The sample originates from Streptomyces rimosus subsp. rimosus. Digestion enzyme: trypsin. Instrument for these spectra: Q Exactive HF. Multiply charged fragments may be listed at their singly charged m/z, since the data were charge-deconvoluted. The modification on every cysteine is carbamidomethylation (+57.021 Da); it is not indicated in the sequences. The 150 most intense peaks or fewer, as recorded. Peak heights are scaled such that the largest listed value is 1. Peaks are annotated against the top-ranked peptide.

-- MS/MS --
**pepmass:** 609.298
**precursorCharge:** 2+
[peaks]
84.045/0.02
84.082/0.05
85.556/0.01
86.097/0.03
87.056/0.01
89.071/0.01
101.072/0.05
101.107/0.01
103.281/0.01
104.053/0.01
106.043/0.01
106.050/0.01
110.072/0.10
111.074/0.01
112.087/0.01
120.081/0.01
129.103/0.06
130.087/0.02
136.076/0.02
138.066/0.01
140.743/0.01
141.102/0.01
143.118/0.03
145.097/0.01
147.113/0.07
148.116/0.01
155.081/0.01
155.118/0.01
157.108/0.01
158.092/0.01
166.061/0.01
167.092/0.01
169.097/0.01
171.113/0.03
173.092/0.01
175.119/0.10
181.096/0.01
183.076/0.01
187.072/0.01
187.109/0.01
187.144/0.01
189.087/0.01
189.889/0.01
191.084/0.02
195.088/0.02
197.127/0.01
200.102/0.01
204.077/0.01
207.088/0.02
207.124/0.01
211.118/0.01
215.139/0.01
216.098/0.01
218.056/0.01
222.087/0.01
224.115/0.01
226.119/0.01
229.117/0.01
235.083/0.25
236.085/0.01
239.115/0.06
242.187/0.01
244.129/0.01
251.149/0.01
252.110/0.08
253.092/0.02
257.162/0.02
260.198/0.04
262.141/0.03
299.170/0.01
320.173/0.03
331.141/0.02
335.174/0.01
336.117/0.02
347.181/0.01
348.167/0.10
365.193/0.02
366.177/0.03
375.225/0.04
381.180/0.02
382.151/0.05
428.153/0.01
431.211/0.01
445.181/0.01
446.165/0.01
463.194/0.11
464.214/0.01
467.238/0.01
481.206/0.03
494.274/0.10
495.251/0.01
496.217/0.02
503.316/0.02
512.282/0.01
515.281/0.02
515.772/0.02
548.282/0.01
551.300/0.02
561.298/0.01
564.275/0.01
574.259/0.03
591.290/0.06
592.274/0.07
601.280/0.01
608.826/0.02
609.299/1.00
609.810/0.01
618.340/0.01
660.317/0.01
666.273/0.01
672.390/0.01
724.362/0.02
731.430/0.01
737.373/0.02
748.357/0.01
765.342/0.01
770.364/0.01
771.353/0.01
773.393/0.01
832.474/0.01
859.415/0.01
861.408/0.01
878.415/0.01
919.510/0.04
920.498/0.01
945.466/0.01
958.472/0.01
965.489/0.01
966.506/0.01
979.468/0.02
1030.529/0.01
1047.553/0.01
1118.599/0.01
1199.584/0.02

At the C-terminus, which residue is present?
Lysine, K.

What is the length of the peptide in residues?
Peptide length = 11 residues.

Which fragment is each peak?
ion	m/z
y1	147.113
y3	335.174
y4	464.214
y6	666.273
y7	765.342
y8	878.415
y9	979.468
b2	239.115
b6^2+	320.173
y1-H2O	129.103
y1-NH3	130.087
y8-NH3	861.408
y8-NH3^2+	431.211
a2	211.118
imm E-H2O	84.045
imm K-NH3	84.082
imm L/I	86.097
imm K	101.107
imm M	104.053
imm H	110.072
imm H M+1	111.074
y1 M+1	148.116

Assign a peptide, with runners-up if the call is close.
THTLVSDEGMK
Est. probability: 0.99

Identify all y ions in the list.
y1, y3, y4, y6, y7, y8 and y9.

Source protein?
ChrR Cupin-like domain protein (SRIMR7_00285, A0ABY3YT55), residues 113 to 123.